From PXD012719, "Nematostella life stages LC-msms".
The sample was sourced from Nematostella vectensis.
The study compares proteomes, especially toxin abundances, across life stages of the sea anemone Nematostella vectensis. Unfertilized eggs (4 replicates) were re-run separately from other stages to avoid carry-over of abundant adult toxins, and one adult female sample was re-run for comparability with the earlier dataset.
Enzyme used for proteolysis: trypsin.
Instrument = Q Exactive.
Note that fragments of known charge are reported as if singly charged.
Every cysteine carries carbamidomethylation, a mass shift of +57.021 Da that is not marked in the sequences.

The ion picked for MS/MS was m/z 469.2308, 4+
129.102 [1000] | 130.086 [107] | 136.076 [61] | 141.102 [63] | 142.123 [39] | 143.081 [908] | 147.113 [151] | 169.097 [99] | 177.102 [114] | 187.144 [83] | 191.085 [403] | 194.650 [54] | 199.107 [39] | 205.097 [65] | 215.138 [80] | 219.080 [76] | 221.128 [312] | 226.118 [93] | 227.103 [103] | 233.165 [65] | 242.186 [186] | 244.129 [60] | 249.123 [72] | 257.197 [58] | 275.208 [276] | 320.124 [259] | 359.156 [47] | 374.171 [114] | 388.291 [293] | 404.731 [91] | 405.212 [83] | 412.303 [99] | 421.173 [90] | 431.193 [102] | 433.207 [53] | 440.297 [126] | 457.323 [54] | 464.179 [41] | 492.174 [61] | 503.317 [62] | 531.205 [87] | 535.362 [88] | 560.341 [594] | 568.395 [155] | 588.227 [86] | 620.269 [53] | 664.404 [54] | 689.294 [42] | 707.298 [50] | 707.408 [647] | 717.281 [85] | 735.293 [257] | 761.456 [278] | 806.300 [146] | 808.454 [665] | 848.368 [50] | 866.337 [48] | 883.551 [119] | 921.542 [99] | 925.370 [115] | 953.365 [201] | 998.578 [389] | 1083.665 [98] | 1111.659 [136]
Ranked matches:
#1 SMDKDGDGFITFGDLKK [99%]
Molecular formula: C82H128N20O28S; Precursor error: +0.7 ppm; Cleavages seen: 10 of 16; Source protein: EF-hand domain-containing protein (NEMVEDRAFT_v1g236522, A7RPP0); Position in protein: 90-106; Protein's organism: Nematostella vectensis; Precursor neutral mass: 1872.894 Da
What each peak is:
129.102 y1-H2O
808.454 y7
707.408 y6
560.341 y5
191.085 a2
388.291 y3
275.208 y2
320.124 internal DGF
735.293 b14-NH3++
953.365 b9
147.113 y1
806.300 b8
925.370 a9
130.086 y1-NH3
921.542 y8
404.731 y7++
421.173 internal TFGD
219.080 b2
503.317 y4
257.197 y2-H2O
194.650 y3++
433.207 internal DGFI
359.156 internal DKD